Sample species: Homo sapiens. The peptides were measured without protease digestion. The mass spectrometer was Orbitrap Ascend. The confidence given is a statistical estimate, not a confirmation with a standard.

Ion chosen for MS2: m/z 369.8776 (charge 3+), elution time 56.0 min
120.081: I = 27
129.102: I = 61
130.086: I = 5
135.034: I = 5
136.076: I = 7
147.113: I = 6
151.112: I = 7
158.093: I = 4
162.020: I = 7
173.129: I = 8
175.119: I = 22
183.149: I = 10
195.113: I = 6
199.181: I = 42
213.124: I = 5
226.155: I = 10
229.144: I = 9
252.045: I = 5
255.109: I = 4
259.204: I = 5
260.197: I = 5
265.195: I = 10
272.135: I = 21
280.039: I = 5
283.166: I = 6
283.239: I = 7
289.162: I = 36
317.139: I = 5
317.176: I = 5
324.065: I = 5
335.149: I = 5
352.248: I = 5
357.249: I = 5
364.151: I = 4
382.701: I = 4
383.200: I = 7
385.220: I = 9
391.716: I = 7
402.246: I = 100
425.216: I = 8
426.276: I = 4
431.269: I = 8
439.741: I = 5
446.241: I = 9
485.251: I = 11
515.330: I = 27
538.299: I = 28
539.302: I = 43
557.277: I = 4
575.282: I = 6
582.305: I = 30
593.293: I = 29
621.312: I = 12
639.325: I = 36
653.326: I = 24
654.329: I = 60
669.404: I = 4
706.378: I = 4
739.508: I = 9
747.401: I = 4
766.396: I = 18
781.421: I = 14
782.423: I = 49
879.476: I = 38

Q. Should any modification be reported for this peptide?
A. The answer is no.

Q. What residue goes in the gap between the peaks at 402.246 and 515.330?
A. The residue matching the gap of 113.084 is leucine or isoleucine (L/I), residue mass 113.084.

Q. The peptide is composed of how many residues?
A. Peptide length = 9 residues.

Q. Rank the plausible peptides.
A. KTFSEILNR - 99%

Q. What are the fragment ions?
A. Imm-F (120.081); y1-NH3 (158.093); y1 (175.119); b2-NH3 (213.124); y2-NH3 (272.135); y2 (289.162); internal FSE (364.151); y3-NH3 (385.220); y3 (402.246); y7++ (439.741); b4-H2O (446.241); y4 (515.330); b5-H2O (575.282); b5 (593.293); b6 (706.378)

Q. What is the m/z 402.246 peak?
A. It is y3 at m/z 402.246: the last 3 residues (LNR), charge 1+.

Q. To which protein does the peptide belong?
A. Cytoplasmic dynein 1 heavy chain 1 (DYNC1H1, Q14204), residues 872 to 880.

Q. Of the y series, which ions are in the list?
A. y1, y2, y3, y4 and y7.

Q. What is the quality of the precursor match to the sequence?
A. The calculated m/z comes out at 369.8767, for an error of +2.3 ppm.